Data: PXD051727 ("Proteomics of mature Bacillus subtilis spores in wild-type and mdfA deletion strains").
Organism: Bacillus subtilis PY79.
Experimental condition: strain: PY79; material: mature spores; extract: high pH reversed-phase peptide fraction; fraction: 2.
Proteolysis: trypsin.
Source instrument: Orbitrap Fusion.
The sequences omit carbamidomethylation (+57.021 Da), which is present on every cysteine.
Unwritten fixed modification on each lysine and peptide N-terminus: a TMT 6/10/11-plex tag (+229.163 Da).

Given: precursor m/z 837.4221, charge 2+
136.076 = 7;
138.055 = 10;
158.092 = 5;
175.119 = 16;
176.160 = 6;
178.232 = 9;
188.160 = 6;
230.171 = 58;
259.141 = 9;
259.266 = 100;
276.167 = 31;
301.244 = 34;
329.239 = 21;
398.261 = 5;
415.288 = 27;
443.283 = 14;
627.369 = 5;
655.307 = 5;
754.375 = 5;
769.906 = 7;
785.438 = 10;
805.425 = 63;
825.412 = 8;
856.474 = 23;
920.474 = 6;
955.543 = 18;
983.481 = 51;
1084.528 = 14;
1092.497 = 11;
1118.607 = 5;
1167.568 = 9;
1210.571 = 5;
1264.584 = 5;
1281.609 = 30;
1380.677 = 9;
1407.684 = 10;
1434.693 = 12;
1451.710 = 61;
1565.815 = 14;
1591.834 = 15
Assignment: VNM[+15.9949]TGTAVYSETR, probability 99%
Modifications: oxidation on M3
Formula: C67[13C]4H117N18[15N]O25S
Precursor mass error: +0.2 ppm
Backbone bonds with an ion: 9 of 12
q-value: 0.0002
From protein: Uncharacterized isomerase YfhB (yfhB, O31570)
Location: 277-289
Protein's organism: Bacillus subtilis
Interpreted peaks: 175.119 -> y1 +R, 276.167 -> y2 +T, 655.307 -> y5 +YSE, 754.375 -> y6 +V, 825.412 -> y7 +A, 983.481 -> y9 +GT, 1084.528 -> y10 +T, 329.239 -> b1 +V, 443.283 -> b2 +N, 920.474 -> b7, 158.092 -> y1-NH3, 259.141 -> y2-NH3, 1167.568 -> y11-CH4SO, 1281.609 -> y12-CH4SO, 627.369 -> b4-CH4SO, 785.438 -> b6-CH4SO, 856.474 -> b7-CH4SO, 955.543 -> b8-CH4SO, 1118.607 -> b9-CH4SO, 1380.677 -> b11-H2O, 301.244 -> a1, 415.288 -> a2, 805.425 -> precursor-CH4SO(2+), 136.076 -> Imm-Y, 230.171 -> whole tag